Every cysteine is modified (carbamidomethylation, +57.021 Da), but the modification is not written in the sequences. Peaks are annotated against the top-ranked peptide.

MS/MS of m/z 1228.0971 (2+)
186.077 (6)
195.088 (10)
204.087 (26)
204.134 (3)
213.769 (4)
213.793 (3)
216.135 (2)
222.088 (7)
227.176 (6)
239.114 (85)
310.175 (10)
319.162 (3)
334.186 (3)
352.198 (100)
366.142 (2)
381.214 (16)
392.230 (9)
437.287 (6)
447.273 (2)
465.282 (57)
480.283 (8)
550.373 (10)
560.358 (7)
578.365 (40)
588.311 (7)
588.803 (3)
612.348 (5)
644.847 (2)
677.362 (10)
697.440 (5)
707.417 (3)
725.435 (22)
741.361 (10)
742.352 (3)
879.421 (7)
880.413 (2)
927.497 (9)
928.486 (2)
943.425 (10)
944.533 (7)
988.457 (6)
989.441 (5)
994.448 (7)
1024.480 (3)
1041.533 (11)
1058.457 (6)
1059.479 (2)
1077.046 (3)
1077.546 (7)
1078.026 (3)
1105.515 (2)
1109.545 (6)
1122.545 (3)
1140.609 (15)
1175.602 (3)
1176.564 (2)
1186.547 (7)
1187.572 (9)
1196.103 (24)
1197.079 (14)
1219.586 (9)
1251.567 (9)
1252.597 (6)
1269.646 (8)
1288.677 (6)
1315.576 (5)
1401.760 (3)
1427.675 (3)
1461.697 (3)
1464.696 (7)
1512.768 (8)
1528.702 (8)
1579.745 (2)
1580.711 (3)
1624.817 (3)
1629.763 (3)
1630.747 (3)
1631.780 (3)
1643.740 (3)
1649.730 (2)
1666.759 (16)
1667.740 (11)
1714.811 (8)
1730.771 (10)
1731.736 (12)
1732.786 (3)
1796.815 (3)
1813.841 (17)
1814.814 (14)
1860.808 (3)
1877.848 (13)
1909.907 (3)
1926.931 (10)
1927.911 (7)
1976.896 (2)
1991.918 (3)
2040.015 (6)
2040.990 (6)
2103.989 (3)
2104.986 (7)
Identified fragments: 310.175 is y2, 381.214 is y3, 480.283 is y4, 741.361 is y6, 943.425 is y8, 1058.457 is y9, 1186.547 is y10, 1315.576 is y11, 1528.702 is y13, 1643.740 is y14, 1730.771 is y15, 1877.848 is y16, 2103.989 is y18, 239.114 is b2, 352.198 is b3, 465.282 is b4, 578.365 is b5, 725.435 is b6, 927.497 is b8, 1041.533 is b9, 1140.609 is b10, 1269.646 is b11, 1512.768 is b13, 1714.811 is b15, 988.457 is b17++, 677.362 is y6-CH4SO, 879.421 is y8-CH4SO, 994.448 is y9-CH4SO, 1122.545 is y10-CH4SO, 1464.696 is y13-CH4SO, 1666.759 is y15-CH4SO, 1860.808 is y16-NH3, 334.186 is b3-H2O, 447.273 is b4-H2O, 560.358 is b5-H2O, 707.417 is b6-H2O, 437.287 is a4, 550.373 is a5, 697.440 is a6, 1196.103 is precursor-CH4SO++, 1219.586 is precursor-NH3++, 227.176 is internal IL, 2104.986 is y18 isotope
Rank 1: THILLFSDNVEKDSDNM(+15.99)VAYK (prob. 99%)
Molecular formula: C107H167N27O37S
Matched intensity: 66%
Protein: Protein disulfide-isomerase (DPMN_032325, A0A9D4M3R1)
Residues: 252-272
Protein's organism: Dreissena polymorpha
Order taken from the database: T1-H2, S14-D15, N16-M17, Y20-K21

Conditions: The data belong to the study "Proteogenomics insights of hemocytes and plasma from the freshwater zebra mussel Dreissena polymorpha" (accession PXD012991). Organism(s): Dreissena polymorpha. Proteins were proteolysed with trypsin. Tandem mass spectra were obtained on Q Exactive.